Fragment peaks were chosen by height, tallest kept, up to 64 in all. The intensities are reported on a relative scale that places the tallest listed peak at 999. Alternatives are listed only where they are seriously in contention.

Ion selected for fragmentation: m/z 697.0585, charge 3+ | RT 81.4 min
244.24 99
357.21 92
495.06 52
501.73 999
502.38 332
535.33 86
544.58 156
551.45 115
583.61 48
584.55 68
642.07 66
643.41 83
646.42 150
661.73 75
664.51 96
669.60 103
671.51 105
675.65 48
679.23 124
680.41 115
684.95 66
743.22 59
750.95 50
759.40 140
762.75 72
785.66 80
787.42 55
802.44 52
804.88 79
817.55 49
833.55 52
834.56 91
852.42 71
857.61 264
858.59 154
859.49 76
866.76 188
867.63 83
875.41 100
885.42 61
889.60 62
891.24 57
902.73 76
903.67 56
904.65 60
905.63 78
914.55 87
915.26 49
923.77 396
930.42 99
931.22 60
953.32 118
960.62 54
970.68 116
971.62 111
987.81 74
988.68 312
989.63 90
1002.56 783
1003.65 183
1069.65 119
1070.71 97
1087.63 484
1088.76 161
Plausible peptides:
#1 ALTFDDVLLVPAYSQVLPK, 0.99
PTMs: none | Elemental formula: C99H157N21O28 | Calculated monoisotopic mass: 2088.1507 Da | Matched intensity: 58% | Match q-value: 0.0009
Fragment assignments: y2+ = 244.24, y3+ = 357.21, b9++ = 495.06, y9++ = 501.73, b10-H2O++ = 535.33, b10++ = 544.58, y10++ = 551.45, y12++ = 664.51, y6+ = 671.51, y7+ = 834.56, b8+ = 875.41, y16++ = 902.73, y8+ = 905.63, b17-H2O++ = 914.55, b17++ = 923.77, y17++ = 953.32, b9+ = 988.68, b9+ isotope = 989.63, y9+ = 1002.56, y9+ isotope = 1003.65, b10-H2O+ = 1069.65, b10-H2O+ isotope = 1070.71, b10+ = 1087.63, b10+ isotope = 1088.76

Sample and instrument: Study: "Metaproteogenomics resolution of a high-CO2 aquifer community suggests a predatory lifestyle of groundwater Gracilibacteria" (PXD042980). Metaproteogenomics of a high-CO2 cold-water geyser groundwater community enriched in Gracilibacteria, sampled over a 12-day time series. Groundwater was sequentially filtered onto 0.2-µm and 0.1-µm filters; metaproteomes were measured for a time series of 0.2-µm filters, pooled size fractions and a bulk 0.1-µm filter to infer Gracilibacteria lifestyle from expressed proteins. Experimental condition: organism: groundwater microbial community; material: filtered groundwater biomass; setting: high-CO2 cold-water geyser groundwater; extract: SDS protein extract, in-gel tryptic digest. The digest was prepared with trypsin. Fragment spectra were generated by CID and measured on LTQ Orbitrap Elite. Fragments were measured at unit resolution, so match them within 0.5 m/z.